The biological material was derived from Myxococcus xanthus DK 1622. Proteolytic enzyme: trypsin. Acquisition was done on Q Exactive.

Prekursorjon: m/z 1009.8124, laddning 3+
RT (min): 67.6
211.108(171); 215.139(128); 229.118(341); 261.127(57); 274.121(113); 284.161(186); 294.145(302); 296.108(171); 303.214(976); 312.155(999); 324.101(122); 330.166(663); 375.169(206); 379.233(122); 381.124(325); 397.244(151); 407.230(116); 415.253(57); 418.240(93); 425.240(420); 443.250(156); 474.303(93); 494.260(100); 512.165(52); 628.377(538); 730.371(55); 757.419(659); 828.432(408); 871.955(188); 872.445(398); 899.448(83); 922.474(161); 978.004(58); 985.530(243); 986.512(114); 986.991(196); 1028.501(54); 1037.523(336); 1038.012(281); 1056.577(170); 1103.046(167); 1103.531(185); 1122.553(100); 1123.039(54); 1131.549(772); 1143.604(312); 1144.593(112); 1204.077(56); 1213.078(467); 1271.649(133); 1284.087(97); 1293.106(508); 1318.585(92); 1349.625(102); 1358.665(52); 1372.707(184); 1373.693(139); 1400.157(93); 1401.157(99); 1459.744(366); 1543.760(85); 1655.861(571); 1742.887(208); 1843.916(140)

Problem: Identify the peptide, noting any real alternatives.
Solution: EVTIC(cam)YGMTETSPVSTQSALDEPLDKR
Assignment confidence: confident

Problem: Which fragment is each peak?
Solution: b(2)-18 = 211.108; int(TI) = 215.139; b(2) = 229.118; int(IC(cam)) = 274.121; int(SPV) = 284.161; int(C(cam)Y-28) = 296.108; y(2) = 303.214; b(3)-18 = 312.155; int(C(cam)Y) = 324.101; b(3) = 330.166; int(TIC(cam)) = 375.169; int(C(cam)YG) = 381.124; a(4) = 415.253; y(3) = 418.240; b(4)-18 = 425.240; b(4) = 443.250; int(C(cam)YGM) = 512.165; y(5) = 628.377; y(13)^2 = 730.371; y(6) = 757.419; y(15)^2 = 828.432; y(16)^2 = 871.955; y(7) = 872.445; y(17)^2 = 922.474; y(8) = 985.530; y(18)^2 = 986.991; y(19)-18^2 = 1028.501; y(19)^2 = 1037.523; y(9) = 1056.577; y(20)^2 = 1103.046; y(21)-18^2 = 1122.553; y(21)-17^2 = 1123.039; y(21)^2 = 1131.549; y(10) = 1143.604; y(22)-18^2 = 1204.077; y(22)^2 = 1213.078; y(11) = 1271.649; y(23)-18^2 = 1284.087; y(23)^2 = 1293.106; y(24)^2 = 1349.625; y(12) = 1372.707; y(25)^2 = 1400.157; y(13) = 1459.744; y(15) = 1655.861; y(16) = 1742.887

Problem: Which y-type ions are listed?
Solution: y2, y3, y5, y6, y7, y8, y9, y10, y11, y12, y13, y15, y16, y17, y18, y19, y20, y21, y22, y23, y24 and y25.